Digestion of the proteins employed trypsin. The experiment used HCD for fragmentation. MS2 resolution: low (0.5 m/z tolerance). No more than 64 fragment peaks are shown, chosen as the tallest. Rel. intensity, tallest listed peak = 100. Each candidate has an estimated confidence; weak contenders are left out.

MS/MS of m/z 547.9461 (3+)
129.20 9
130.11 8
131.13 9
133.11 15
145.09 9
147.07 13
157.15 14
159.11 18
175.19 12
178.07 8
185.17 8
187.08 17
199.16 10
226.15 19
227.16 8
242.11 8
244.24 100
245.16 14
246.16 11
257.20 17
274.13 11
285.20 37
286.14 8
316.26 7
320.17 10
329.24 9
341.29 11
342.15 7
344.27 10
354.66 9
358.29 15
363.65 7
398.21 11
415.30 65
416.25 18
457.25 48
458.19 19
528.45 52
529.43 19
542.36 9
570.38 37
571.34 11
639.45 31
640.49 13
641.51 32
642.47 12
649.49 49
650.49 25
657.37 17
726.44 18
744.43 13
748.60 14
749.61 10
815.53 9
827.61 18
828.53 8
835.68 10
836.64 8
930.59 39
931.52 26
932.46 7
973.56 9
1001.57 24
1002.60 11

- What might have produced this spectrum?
  HFGDLSSADAILGNPK, secure, 99%

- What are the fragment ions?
  147.07	y1
244.24	y2
358.29	y3
415.30	y4
528.45	y5
641.51	y6
827.61	y8
285.20	b2
457.25	b4
570.38	b5
657.37	b6
329.24	b6 2+
744.43	b7
815.53	b8
930.59	b9
1001.57	b10
748.60	b15 2+
129.20	y1-H2O
341.29	y3-NH3
639.45	b6-H2O
726.44	b7-H2O
257.20	a2
416.25	y4 iso1
458.19	b4 iso1
529.43	y5 iso1
571.34	b5 iso1
640.49	b6-H2O iso1
642.47	y6 iso1
828.53	y8 iso1
931.52	b9 iso1
1002.60	b10 iso1

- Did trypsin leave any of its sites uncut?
  None were missed.

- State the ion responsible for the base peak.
  Assignment for m/z 244.24: y2, i.e. the last 2 residues (PK), charge 1+.

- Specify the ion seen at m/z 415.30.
  What appears at m/z 415.30 is y4, namely the last 4 residues (GNPK), charge 1+.

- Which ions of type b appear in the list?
  b2, b4, b5, b6, b7, b8, b9, b10 and b15.